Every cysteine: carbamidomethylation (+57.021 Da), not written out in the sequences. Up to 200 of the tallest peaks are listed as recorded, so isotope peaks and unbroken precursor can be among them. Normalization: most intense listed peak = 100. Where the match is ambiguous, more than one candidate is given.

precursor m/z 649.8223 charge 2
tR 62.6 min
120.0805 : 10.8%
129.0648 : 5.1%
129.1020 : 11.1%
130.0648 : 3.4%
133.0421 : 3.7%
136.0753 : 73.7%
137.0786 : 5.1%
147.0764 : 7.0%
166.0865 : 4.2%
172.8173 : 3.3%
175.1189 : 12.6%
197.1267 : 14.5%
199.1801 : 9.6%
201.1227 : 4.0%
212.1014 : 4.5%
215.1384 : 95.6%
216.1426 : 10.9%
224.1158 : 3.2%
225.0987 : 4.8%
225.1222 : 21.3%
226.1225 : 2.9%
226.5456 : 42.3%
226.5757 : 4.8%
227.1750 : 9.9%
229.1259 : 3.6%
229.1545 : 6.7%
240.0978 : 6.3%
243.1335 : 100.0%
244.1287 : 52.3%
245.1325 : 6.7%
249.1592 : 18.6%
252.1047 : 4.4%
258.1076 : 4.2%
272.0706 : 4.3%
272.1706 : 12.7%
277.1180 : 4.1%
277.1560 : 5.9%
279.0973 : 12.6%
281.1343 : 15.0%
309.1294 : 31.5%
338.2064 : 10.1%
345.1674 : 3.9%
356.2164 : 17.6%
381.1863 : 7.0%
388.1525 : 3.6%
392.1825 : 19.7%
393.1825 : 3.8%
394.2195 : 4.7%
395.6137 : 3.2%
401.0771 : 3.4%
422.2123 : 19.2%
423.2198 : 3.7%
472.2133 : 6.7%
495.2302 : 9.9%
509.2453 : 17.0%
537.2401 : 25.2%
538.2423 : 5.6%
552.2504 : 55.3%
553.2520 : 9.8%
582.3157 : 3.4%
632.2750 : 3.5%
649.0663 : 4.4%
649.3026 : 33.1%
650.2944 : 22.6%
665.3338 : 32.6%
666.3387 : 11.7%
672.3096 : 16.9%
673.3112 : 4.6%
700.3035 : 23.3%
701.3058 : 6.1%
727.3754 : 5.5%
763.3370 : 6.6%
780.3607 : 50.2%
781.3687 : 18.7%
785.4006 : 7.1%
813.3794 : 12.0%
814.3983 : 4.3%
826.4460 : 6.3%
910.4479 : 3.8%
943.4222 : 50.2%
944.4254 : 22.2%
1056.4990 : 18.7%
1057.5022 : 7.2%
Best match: ELLYDIGGGHPQ
Confidence in the match: near certain
Monoisotopic mass: 1297.6303 Da
Bond coverage: 9 of 11
Protein: NADH-quinone oxidoreductase subunit NuoF (CBS1_03035, A0ABX5QRD5)
Residues: 378-389
Cleavage: one end was not made by the enzyme
What each peak is: 129.0648 (y1-H2O); 136.0753 (Imm-Y); 137.0786 (Imm-Y isotope); 147.0764 (y1); 199.1801 (internal-LL-CO); 215.1384 (a2); 216.1426 (a2 isotope); 225.1222 (b2-H2O); 227.1750 (internal-LL); 243.1335 (b2); 244.1287 (y2); 245.1325 (y2 isotope); 249.1592 (internal-LY-CO); 277.1560 (internal-LY); 279.0973 (internal-YD); 309.1294 (internal-GGGH); 338.2064 (b3-H2O); 356.2164 (b3); 381.1863 (y3); 392.1825 (internal-LYD); 393.1825 (internal-LYD isotope); 472.2133 (y9++); 495.2302 (y5); 552.2504 (y6); 553.2520 (y6 isotope); 665.3338 (y7); 666.3387 (y7 isotope); 763.3370 (y8-NH3); 780.3607 (y8); 781.3687 (y8 isotope); 943.4222 (y9); 944.4254 (y9 isotope); 1056.4990 (y10); 1057.5022 (y10 isotope)

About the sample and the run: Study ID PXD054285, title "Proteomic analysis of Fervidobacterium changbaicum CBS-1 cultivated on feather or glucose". Species of origin: Fervidobacterium changbaicum. Experimental condition: strain: CBS-1; genome: CP026721. The enzyme used for digestion was trypsin. Acquisition instrument: Orbitrap Exploris 480.